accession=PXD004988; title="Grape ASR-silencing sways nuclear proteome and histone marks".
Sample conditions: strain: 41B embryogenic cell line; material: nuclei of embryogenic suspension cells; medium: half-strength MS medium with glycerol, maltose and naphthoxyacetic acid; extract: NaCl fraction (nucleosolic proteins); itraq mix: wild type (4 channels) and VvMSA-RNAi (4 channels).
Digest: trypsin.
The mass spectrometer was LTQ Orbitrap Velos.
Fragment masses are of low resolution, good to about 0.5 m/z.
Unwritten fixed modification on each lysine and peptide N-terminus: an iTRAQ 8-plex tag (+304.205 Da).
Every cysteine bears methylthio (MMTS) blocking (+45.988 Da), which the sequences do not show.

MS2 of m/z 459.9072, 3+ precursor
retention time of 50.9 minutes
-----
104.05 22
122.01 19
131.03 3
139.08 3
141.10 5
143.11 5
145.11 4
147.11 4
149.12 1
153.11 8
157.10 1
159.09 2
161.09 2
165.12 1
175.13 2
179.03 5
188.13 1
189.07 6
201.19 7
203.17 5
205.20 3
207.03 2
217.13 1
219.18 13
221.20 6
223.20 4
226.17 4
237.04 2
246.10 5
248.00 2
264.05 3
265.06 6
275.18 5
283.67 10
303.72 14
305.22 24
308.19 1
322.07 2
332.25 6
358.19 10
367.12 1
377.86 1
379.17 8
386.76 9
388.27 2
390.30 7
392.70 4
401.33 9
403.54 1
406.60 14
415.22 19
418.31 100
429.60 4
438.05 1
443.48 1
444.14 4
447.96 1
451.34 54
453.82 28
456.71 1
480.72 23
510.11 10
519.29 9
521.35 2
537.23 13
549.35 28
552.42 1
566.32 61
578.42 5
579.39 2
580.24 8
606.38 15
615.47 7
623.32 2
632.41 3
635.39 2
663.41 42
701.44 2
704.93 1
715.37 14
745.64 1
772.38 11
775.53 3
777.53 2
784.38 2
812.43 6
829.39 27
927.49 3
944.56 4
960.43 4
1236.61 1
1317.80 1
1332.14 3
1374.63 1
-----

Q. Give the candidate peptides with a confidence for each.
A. IMGGCDK (confidence 99%)

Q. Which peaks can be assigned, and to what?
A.
  418.31 b1
  566.32 y2
  451.34 y1
  663.41 b4
  549.35 b2
  829.39 y5
  480.72 y6 2+
  104.05 immonium M
  415.22 y5 2+
  606.38 b3
  303.72 b3 2+
  715.37 y3
  772.38 y4
  283.67 y2 2+
  358.19 y3 2+
  386.76 y4 2+
  390.30 a1
  332.25 b4 2+
  812.43 b5
  578.42 a3
  226.17 y1 2+
  960.43 y6
  927.49 b6

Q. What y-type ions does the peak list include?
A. y1, y2, y3, y4, y5 and y6.

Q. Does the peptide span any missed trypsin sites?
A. None.